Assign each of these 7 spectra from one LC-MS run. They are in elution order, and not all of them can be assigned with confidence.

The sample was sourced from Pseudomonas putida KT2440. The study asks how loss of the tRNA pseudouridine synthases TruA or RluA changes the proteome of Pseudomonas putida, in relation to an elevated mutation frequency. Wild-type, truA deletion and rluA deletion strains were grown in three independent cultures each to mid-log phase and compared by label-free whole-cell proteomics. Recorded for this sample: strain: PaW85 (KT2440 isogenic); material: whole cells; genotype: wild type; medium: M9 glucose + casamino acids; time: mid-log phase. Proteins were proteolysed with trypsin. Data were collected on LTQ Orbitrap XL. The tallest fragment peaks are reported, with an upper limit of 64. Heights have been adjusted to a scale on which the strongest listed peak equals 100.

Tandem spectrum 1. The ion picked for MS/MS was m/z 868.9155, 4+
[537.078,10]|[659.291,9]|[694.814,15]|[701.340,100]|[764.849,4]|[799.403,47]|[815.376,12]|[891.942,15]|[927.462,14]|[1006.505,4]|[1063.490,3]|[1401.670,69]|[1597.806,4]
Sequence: WYQSHLPEFEAASAAGQPVPQIQMDDAEKAR via the M+2 peak
Match confidence: highly likely
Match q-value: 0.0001
Interpreted peaks: 659.29 (b10(2+)); 694.81 (b11(2+)); 701.34 (y12(2+)); 764.85 (b13-18(2+)); 799.40 (y14(2+)); 815.38 (b6); 891.94 (y16(2+)); 927.46 (y17(2+)); 1006.51 (y19(2+)); 1063.49 (y9); 1401.67 (y12); 1597.81 (y14)

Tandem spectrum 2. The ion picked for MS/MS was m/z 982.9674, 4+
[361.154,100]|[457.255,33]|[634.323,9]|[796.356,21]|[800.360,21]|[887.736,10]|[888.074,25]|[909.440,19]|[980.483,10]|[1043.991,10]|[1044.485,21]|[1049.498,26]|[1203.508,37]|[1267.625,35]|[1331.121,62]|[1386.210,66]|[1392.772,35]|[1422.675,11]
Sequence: NIAHSSADIASVTPFTNN[Deamidated]GELMSFPQSQVSHAMPNAR via the M+1 peak
Match confidence: about even
Next best: NIAHSSADIASVTPFTN[Deamidated]NGELMSFPQSQVSHAMPNAR via the M+1 peak [less likely]
Interpreted peaks (first sequence): 457.26 (y4); 634.32 (b13(2+)); 796.36 (b8); 887.74 (y24(3+)); 888.07 (y24(3+) isotope); 909.44 (b9); 980.48 (b10); 1043.99 (y19(2+)); 1044.49 (y19(2+) isotope); 1049.50 (b11-18); 1267.63 (b13); 1331.12 (y24(2+)); 1422.68 (y13)

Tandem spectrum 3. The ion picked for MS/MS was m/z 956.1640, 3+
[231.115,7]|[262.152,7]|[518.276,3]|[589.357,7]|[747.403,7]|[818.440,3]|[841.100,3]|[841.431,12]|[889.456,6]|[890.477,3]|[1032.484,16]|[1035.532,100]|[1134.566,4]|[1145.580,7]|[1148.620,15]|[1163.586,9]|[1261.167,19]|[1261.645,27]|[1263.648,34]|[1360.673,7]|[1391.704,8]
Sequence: MVIPVGPAGEAQ[Deamidated]QLMLIVREEHGFSR via the M+1 peak
Match confidence: less likely
Next best: MVIPVGPAGEAQQ[Deamidated]LMLIVREEHGFSR via the M+1 peak [less likely]
Interpreted peaks (first sequence): 231.12 (b2); 262.15 (y2); 841.43 (y23(3+)); 1134.57 (b12-17); 1163.59 (y21(2+)); 1261.65 (y23(2+))

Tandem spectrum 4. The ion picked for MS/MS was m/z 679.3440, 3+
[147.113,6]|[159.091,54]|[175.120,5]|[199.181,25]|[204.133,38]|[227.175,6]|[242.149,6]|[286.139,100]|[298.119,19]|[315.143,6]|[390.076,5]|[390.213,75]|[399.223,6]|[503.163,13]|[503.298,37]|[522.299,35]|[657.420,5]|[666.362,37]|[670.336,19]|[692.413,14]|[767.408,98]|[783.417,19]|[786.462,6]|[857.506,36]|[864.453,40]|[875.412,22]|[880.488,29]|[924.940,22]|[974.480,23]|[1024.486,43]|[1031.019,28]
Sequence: GDLLQWQNNSLTYLWGK
Match confidence: almost certain
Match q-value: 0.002
Interpreted peaks: 147.11 (y1); 159.09 (W immonium); 199.18 (internal-LL-28); 204.13 (y2); 227.18 (internal-LL); 242.15 (internal-LQ); 286.14 (b3); 315.14 (internal-QW); 390.21 (y3); 399.22 (b4); 503.30 (y4); 666.36 (y5); 767.41 (y6); 880.49 (y7)

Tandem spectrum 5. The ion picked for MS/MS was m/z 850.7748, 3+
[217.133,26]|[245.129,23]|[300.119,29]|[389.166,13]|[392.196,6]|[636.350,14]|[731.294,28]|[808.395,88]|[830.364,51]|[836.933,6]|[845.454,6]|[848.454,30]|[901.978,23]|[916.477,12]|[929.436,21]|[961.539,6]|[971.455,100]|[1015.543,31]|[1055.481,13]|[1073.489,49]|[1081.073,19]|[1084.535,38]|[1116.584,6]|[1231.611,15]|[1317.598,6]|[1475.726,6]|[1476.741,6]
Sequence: STEAMNLLQQESQKIGSVMDVIK via the M+1 peak
Match confidence: highly likely
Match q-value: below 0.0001
Interpreted peaks: 300.12 (b3-18); 389.17 (b4); 836.93 (y15-17(2+)); 845.45 (y15(2+)); 848.45 (y8); 901.98 (y16(2+)); 961.54 (y9); 971.46 (b9-17); 1015.54 (y18(2+)); 1081.07 (y19(2+)); 1116.58 (y20(2+)); 1231.61 (y22(2+))

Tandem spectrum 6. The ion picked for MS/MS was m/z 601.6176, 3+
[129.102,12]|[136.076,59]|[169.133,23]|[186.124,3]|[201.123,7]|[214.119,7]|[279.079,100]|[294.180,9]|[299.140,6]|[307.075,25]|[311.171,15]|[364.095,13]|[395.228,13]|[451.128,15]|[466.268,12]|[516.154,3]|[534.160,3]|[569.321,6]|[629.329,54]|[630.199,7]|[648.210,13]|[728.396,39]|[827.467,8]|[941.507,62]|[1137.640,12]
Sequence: C[Pyro-carbamidomethyl]YGSTNPVNVVYATFK
Match confidence: more likely than not
Interpreted peaks: 129.10 (y1-18); 136.08 (Y immonium); 186.12 (internal-VN-28); 214.12 (internal-VN); 279.08 (a2); 294.18 (y2); 307.08 (b2); 311.17 (internal-NPV); 364.10 (b3); 395.23 (y3); 451.13 (b4); 466.27 (y4); 534.16 (b5-18); 569.32 (y10(2+)); 629.33 (y5); 648.21 (b6-18); 728.40 (y6); 827.47 (y7); 941.51 (y8); 1137.64 (y10)

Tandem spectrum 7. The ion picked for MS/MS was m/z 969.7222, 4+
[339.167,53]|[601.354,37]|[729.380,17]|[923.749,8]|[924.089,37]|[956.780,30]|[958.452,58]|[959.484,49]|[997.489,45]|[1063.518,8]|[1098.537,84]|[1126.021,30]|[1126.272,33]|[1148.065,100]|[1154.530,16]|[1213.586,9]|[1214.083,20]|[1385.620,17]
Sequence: DLAFKDGVIPAAQIHQC[Carbamidomethyl]EMAVMADNFAC[Carbamidomethyl]VAPTASLI via the M+1 peak
Match confidence: about even
Interpreted peaks: 601.35 (y6); 958.45 (b26(3+)); 997.49 (b18(2+)); 1098.54 (b20(2+)); 1148.07 (b21(2+)); 1213.59 (b22(2+)); 1214.08 (b22(2+) isotope)